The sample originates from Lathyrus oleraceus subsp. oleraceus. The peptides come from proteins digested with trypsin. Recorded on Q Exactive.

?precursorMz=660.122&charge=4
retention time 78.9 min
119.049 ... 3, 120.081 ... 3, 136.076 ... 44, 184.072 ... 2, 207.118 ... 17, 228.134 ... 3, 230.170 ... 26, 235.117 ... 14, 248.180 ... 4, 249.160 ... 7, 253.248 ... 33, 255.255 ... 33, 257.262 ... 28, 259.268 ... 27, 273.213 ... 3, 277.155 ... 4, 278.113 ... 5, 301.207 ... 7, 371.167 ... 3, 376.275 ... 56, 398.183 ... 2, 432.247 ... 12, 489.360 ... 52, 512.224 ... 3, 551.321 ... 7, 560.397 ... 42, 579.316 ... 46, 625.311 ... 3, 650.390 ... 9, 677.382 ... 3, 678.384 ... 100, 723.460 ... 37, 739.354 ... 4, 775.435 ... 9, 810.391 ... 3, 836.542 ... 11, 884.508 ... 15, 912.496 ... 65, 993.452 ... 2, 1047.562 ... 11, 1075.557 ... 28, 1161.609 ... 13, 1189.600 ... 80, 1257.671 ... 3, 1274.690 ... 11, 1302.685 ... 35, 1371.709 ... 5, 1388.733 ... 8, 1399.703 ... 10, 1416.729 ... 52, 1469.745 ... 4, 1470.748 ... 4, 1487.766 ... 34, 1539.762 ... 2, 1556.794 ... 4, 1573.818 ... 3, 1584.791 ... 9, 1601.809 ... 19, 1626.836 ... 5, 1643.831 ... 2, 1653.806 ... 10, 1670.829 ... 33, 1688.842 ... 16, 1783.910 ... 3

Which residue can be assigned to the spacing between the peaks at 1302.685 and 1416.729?
Observed 114.044, residue mass 114.043, matched to asparagine (N).

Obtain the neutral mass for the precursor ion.
2636.459 Da = 4 × (m/z − 1.00728).

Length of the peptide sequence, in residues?
Length: 19 residues.

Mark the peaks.
376.28 → y1 +K[+229.1629]
489.36 → y2 +L
560.40 → y3 +A
723.46 → y4 +Y
836.54 → y5 +I
301.21 → b1 +[+229.1629]-A
432.25 → b2 +M
579.32 → b3 +F
678.38 → b4 +V
775.44 → b5 +P
912.50 → b6 +H
1075.56 → b7 +Y
1189.60 → b8 +N
1302.69 → b9 +L
1416.73 → b10 +N
1487.77 → b11 +A
1601.81 → b12 +N
1688.84 → b13 +S
1399.70 → b10-NH3
1469.75 → b11-H2O
1470.75 → b11-NH3
1584.79 → b12-NH3
1670.83 → b13-H2O
1783.91 → b14-H2O
273.21 → a1
551.32 → a3
650.39 → a4
1047.56 → a7
1161.61 → a8
1274.69 → a9
1388.73 → a10
1573.82 → a12
228.13 → internal NL
235.12 → internal PH
249.16 → internal IY-CO
277.16 → internal IY
278.11 → internal YN
398.18 → internal PHY
512.22 → internal PHYN
625.31 → internal PHYNL
739.35 → internal PHYNLN
120.08 → imm F
136.08 → imm Y
230.17 → tag ion

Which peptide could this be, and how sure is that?
[+229.1629]-AMFVPHYNLNANSIIYALK[+229.1629] [very strong]

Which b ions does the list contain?
b1, b2, b3, b4, b5, b6, b7, b8, b9, b10, b11, b12 and b13.